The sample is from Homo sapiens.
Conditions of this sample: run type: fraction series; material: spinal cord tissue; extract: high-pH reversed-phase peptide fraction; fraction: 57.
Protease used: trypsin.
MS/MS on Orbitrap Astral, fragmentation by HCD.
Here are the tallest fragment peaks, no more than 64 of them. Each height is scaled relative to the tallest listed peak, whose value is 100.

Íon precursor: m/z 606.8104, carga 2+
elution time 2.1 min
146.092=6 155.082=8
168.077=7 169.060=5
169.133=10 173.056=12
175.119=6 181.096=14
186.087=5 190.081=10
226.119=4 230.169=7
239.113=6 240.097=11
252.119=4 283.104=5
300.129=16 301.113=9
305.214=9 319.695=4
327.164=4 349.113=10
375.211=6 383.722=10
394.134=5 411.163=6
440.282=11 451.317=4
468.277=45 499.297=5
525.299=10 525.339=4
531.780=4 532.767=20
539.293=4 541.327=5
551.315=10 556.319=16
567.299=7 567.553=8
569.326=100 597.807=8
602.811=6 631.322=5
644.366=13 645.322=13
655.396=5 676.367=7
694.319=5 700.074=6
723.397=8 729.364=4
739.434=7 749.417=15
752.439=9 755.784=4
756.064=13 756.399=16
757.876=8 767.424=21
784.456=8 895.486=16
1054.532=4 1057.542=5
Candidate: (+304.21)-YTPTQQGN
ID confidence: 98%
Modifications: a TMTpro tag on the N-terminus
Chemical formula: C46[13C]7H82N12[15N]2O18
Calculated monoisotopic mass: 1211.6107 Da
Precursor mass error: -3.7 ppm
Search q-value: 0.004
Protein's organism: Homo sapiens
Precursor neutral mass: 1211.606 Da
Cleavage: one end was not made by the enzyme
Annotation: 569.326 b2, 468.277 b1, 767.424 b4, 895.486 b5, 300.129 y3-H2O, 749.417 b4-H2O, 173.056 y2-NH3, 440.282 a1, 190.081 y2, 551.315 b2-H2O, 301.113 y3-NH3, 305.214 intact tag, 597.807 p-H2O²⁺, 739.434 a4, 541.327 a2, 327.164 internal PTQ